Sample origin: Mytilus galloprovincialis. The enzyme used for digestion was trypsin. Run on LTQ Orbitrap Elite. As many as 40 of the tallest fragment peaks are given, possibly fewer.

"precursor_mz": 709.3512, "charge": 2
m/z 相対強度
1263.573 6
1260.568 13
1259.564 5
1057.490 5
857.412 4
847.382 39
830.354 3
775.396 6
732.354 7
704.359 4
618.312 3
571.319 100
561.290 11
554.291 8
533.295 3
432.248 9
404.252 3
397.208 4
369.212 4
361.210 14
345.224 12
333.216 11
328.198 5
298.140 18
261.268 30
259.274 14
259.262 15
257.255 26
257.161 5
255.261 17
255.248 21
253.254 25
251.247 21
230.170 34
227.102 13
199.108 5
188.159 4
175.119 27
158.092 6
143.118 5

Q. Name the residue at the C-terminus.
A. Arginine (R)

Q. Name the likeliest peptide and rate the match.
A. [TMT6plex]-MAEGNDPEAVR (prob. 0.99)

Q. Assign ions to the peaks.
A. 175.119 (y(1)) | 345.224 (y(3)) | 571.319 (y(5)) | 857.412 (y(8)) | 1057.490 (y(10)) | 361.210 (b(1)) | 432.248 (b(2)) | 561.290 (b(3)) | 618.312 (b(4)) | 732.354 (b(5)) | 847.382 (b(6)) | 158.092 (y(1)-NH3) | 257.161 (y(2)-NH3) | 328.198 (y(3)-NH3) | 554.291 (y(5)-NH3) | 830.354 (b(6)-NH3) | 333.216 (a(1)) | 404.252 (a(2)) | 533.295 (a(3)) | 704.359 (a(5)) | 199.108 (PE-CO internal) | 227.102 (PE internal) | 298.140 (PEA internal) | 397.208 (PEAV internal) | 230.170 (whole tag)

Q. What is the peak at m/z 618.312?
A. m/z 618.312 is labelled b(4), which refers to the first 4 residues (MAEG), charge 1+.

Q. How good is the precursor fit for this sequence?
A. Calc. m/z 709.3508, error +0.6 ppm.

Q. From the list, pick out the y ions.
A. y1, y3, y5, y8 and y10.

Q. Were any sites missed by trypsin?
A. It has none.